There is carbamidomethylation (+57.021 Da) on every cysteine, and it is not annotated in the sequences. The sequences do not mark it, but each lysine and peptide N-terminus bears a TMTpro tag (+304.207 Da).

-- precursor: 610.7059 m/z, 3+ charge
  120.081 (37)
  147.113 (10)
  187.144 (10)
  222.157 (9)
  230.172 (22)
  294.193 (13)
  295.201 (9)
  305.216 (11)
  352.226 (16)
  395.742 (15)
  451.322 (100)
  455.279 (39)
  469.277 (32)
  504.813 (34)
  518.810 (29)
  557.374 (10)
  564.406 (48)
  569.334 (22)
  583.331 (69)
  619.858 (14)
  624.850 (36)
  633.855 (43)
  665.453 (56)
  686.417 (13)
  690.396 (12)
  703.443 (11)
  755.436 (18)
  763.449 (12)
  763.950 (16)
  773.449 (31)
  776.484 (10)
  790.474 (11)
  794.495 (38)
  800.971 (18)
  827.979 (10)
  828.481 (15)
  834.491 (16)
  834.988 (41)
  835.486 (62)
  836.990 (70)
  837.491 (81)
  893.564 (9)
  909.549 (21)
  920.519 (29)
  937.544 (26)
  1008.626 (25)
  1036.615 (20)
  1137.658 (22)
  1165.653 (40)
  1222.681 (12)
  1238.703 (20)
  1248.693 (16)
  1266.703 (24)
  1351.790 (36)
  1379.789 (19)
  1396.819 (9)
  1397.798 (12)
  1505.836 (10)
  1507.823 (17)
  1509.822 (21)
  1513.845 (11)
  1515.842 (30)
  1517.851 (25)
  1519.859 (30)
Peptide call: RIESFVETLK
Est. probability: 99%
Elemental formula: C71[13C]14H142N16[15N]4O23
Mass error: +2.8 ppm
Matched intensity: 56%
Bond coverage: 7 of 9
From protein: Translation initiation factor eIF2B subunit beta (EIF2B2, P49770)
Observed mass: 1829.096 Da
Cleavage: one end was not made by the enzyme
Labelled peaks: 120.081 [F immonium]; 305.216 [whole tag]; 352.226 [b3++]; 395.742 [b4++]; 451.322 [y1]; 469.277 [b5++]; 518.810 [b6++]; 557.374 [b2-NH3]; 564.406 [y2]; 583.331 [b7++]; 619.858 [y8-H2O++]; 624.850 [b8-H2O++]; 633.855 [b8++]; 665.453 [y3]; 686.417 [b3-NH3]; 690.396 [b9++]; 703.443 [b3]; 773.449 [b4-NH3]; 776.484 [y4-H2O]; 790.474 [b4]; 794.495 [y4]; 893.564 [y5]; 909.549 [a5]; 920.519 [b5-NH3]; 937.544 [b5]; 1036.615 [b6]; 1137.658 [a7]; 1165.653 [b7]; 1238.703 [y8-H2O]; 1248.693 [b8-H2O]; 1266.703 [b8]; 1351.790 [y9-H2O]; 1379.789 [b9]

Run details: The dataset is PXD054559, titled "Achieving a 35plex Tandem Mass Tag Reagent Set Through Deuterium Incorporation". Organism of origin: Homo sapiens. Sample conditions: material: cells. Peptides were generated by digestion with trypsin. Ion dissociation was performed by HCD.